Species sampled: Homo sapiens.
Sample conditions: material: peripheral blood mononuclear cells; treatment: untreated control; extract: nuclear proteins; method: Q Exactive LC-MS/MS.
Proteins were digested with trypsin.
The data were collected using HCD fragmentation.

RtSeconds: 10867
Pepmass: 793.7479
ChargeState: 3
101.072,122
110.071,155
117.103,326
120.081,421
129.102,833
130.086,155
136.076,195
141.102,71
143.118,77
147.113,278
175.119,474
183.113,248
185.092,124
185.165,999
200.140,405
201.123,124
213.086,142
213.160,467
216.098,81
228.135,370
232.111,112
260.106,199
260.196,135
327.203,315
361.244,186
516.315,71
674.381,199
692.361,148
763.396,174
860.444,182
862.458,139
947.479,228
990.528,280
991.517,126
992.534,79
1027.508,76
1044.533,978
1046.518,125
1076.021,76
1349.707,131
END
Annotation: y(1) = 147.113; y(2) = 260.196; y(3) = 361.244; y(6) = 692.361; y(7) = 763.396; y(8) = 862.458; y(10) = 990.528; b(2) = 213.160; b(3) = 327.203; y(1)-H2O = 129.102; y(1)-NH3 = 130.086; a(2) = 185.165; internal-GAV = 228.135; imm(F) = 120.081
Sequence: VINLNDNTFTEKGAVAMAETLK
Confidence: 0.90
Formula: C103H171N27O35S
Share of listed intensity explained: 49%
Backbone bonds with an ion: 9 of 21
Residues whose order the peaks leave open: V1-I2, L4-K12, G13-A14, M17-E19